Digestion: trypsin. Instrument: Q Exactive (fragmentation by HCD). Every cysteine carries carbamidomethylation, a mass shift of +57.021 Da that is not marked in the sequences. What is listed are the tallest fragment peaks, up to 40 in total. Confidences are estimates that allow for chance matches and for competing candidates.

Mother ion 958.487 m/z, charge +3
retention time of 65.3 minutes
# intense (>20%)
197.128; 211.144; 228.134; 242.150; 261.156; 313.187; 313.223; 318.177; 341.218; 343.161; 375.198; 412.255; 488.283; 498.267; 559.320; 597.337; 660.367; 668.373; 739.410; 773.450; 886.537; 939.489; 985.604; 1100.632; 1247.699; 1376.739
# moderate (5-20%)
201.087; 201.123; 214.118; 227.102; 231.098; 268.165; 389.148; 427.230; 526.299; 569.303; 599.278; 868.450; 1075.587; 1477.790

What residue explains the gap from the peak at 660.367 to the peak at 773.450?
The difference is 113.083, which corresponds to leucine or isoleucine (L/I), residue mass 113.084.

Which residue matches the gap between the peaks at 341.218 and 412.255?
Gap 71.037: alanine (A), residue mass 71.037.

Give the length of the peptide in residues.
30 residues long.

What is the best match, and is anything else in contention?
AAVVAGGAAAEAAEEQTEFDVILTAIGGNK - secure

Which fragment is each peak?
y2+: 261.156
y3+: 318.177
y4+: 375.198
y5+: 488.283
y6+: 559.320
y7+: 660.367
y8+: 773.450
y9+: 886.537
y10+: 985.604
y11+: 1100.632
y12+: 1247.699
y13+: 1376.739
y14+: 1477.790
b3+: 242.150
b4+: 341.218
b5+: 412.255
b7+: 526.299
b8+: 597.337
b9+: 668.373
b10+: 739.410
b11+: 868.450
b12+: 939.489
a4+: 313.223
internal AE: 201.087
internal AAA: 214.118
internal VAG: 228.134
internal TE: 231.098
internal AAAE: 343.161

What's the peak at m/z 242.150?
The peak at m/z 242.150 is b3+: the first 3 residues (AAV), charge 1+.

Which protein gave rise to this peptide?
Large ribosomal subunit protein bL12 (rplL, B6ENR4), residues 37 to 66.

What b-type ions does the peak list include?
b3, b4, b5, b7, b8, b9, b10, b11 and b12.